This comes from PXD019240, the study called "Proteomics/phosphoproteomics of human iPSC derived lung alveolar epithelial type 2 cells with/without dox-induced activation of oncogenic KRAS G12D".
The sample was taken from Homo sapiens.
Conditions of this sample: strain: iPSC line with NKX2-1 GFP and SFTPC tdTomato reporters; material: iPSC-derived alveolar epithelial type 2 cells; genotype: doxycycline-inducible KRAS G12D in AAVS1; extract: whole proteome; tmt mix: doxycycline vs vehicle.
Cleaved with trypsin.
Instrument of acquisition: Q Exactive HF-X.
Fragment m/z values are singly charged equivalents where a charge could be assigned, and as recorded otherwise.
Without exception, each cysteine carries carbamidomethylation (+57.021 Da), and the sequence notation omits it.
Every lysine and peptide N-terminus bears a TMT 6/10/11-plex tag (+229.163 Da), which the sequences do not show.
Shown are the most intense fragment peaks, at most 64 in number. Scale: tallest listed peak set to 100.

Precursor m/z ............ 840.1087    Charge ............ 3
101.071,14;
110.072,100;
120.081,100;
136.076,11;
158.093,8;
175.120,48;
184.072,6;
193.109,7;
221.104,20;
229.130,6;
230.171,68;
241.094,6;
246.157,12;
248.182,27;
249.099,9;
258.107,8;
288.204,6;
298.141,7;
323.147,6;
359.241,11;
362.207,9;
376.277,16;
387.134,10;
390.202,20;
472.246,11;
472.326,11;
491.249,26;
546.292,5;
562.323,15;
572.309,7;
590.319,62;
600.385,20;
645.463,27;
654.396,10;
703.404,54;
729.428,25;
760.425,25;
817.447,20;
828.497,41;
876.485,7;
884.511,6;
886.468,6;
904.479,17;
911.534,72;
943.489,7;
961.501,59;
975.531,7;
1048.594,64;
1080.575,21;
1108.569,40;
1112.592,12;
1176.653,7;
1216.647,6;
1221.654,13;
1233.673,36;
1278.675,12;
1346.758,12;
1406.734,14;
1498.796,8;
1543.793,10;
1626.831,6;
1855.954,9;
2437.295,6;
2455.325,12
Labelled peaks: imm. H = 110.072 | imm. F = 120.081 | y8-CH4SO = 911.534 | whole tag = 230.171 | y9-CH4SO = 1048.594 | b3 = 590.319 | b8 = 961.501 | b4 = 703.404 | y1 = 175.120 | y7 = 828.497 | b9 = 1108.569 | y11-CH4SO = 1233.673 | b2 = 491.249 | b5 = 760.425 | y6 = 729.428 | a9 = 1080.575 | y5 = 600.385 | b6 = 817.447 | b1 = 390.202 | b7 = 904.479 | a3 = 562.323 | imm. Q = 101.071 | b12 = 1406.734 | b10 = 1221.654 | y2 = 246.157 | y12-CH4SO = 1346.758 | y9 = 1112.592 | b11 = 1278.675 | y4 = 472.326 | y3 = 359.241 | b13 = 1543.793 | a1 = 362.207 | y1-NH3 = 158.093 | int. EQ = 258.107 | b8-H2O = 943.489 | y8 = 975.531 | b3-H2O = 572.309 | y10-CH4SO = 1176.653 | a7 = 876.485 | b7-H2O = 886.468 | y2-NH3 = 229.130 | int. GQH = 323.147 | b14-CH4SO = 1626.831
ID: CTVIGGSGFLGQHM(ox)VEQLLAR
Chance of being right: 99%
PTMs: oxidation on M14
Monoisotopic mass: 2517.3035 Da
Mass error: +0.3 ppm
Cleavages seen: 20 of 20
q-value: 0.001
Source protein: Sterol-4-alpha-carboxylate 3-dehydrogenase, decarboxylating (NSDHL, Q15738)
Measured neutral mass: 2517.304 Da
Order taken from the database: none